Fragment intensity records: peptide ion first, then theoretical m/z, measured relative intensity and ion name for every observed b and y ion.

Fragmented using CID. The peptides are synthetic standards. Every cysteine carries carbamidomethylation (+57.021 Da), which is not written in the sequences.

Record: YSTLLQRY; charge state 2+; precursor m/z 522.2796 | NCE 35
466.24 : 100.0 "y3"
431.74 : 50.0 "b7++"
338.18 : 33.3 "y2"
251.10 : 27.8 "b2"
465.23 : 22.2 "b4"
397.23 : 19.4 "y6++"
182.08 : 13.9 "y1"
440.75 : 11.1 "y7++"
352.15 : 8.3 "b3"
346.71 : 5.6 "y5++"
290.17 : 2.8 "y4++"

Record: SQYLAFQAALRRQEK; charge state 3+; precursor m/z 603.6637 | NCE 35
797.45 : 100.0 "y13++"
716.42 : 28.9 "y5"
715.91 : 26.7 "y12++"
659.37 : 20.0 "y11++"
216.10 : 11.1 "b2"
623.85 : 8.9 "y10++"
379.16 : 6.7 "b3"
550.32 : 3.3 "y9++"
492.25 : 2.2 "b4"
831.94 : 2.2 "b14++"
560.32 : 1.1 "y4"
563.28 : 1.1 "b5"

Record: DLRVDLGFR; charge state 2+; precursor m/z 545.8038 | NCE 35
488.29 : 100.0 "y8++"
492.29 : 27.0 "y4"
599.31 : 20.0 "b5"
484.29 : 6.0 "b4"
431.75 : 2.0 "y7++"
706.39 : 2.0 "y6"
916.49 : 2.0 "b8"
607.32 : 1.0 "y5"
769.42 : 1.0 "b7"

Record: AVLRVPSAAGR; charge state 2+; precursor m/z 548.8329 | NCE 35
558.30 : 100.0 "y6"
657.37 : 67.0 "y7"
539.37 : 59.0 "b5"
440.30 : 35.0 "b4"
922.55 : 34.0 "b10"
865.53 : 27.0 "b9"
794.49 : 19.0 "b8"
463.78 : 12.0 "y9++"
175.12 : 9.0 "y1"
461.25 : 8.0 "y5"
407.24 : 7.0 "y8++"
723.45 : 6.0 "b7"
171.11 : 5.0 "b2"
284.20 : 4.0 "b3"
374.21 : 4.0 "y4"
270.19 : 3.0 "b5++"
303.18 : 3.0 "y3"
433.27 : 3.0 "b9++"
513.31 : 3.0 "y10++"
636.42 : 3.0 "b6"
279.65 : 2.0 "y6++"
397.75 : 2.0 "b8++"
232.14 : 1.0 "y2"
329.19 : 1.0 "y7++"